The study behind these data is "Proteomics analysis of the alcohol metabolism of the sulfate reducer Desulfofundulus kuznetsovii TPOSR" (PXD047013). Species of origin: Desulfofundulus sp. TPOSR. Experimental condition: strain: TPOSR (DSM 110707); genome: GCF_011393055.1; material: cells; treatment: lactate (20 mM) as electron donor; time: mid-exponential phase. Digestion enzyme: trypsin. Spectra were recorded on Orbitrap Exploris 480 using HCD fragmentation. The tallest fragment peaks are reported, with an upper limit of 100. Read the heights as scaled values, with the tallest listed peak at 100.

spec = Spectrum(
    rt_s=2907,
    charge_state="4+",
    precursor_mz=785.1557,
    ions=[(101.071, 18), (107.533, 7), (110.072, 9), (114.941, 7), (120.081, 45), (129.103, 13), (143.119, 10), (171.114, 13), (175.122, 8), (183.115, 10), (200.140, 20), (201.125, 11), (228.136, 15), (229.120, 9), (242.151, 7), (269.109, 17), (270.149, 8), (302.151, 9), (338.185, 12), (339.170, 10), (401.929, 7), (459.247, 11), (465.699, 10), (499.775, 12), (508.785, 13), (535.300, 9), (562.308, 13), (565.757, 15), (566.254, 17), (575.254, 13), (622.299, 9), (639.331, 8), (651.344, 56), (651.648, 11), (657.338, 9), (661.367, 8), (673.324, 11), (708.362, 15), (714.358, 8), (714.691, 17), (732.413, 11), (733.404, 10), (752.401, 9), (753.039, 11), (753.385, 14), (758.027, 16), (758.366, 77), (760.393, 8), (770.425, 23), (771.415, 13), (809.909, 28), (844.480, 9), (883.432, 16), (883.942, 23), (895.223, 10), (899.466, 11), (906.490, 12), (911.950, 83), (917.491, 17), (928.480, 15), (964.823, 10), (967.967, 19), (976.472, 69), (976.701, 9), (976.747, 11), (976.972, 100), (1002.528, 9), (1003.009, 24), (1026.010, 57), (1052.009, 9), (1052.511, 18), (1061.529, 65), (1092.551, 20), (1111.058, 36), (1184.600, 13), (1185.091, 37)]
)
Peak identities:
175.122 y1 +R
651.344 y11²⁺
809.909 y14²⁺ +TTD
883.432 y15²⁺ +F
911.950 y16²⁺ +G
976.472 y17²⁺ +E
1026.010 y18²⁺ +V
1061.529 y19²⁺ +A
1111.058 y20²⁺ +V
1184.600 y21²⁺ +F
228.136 b2 +QV
657.338 b6
770.425 b7 +L
917.491 b8 +F
771.415 y7-NH3
967.967 y17-NH3²⁺
1052.511 y19-H2O²⁺
338.185 b3-H2O
339.170 b3-NH3
639.331 b6-H2O
101.071 a1
200.140 a2
143.119 internal-VA-CO
171.114 internal-VA
201.125 internal-VE-CO
229.120 internal-VE
302.151 internal-PGF
562.308 internal-PGFLF
110.072 Imm-H
120.081 Imm-F
976.972 y17²⁺+i
Top candidate: QVQPGFLFVAVEGFTTDGHRYVEQAVSR (0.90)
Modifications: none; Bonds covered: 12 of 27; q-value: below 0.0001; Source protein: UDP-N-acetylmuramoyl-L-alanyl-D-glutamate--2,6-diaminopimelate ligase (murE, A0A1M6CC27); Order not fixed by the main ion series: Q1-V2, Q3-F6, T15-D17, G18-S27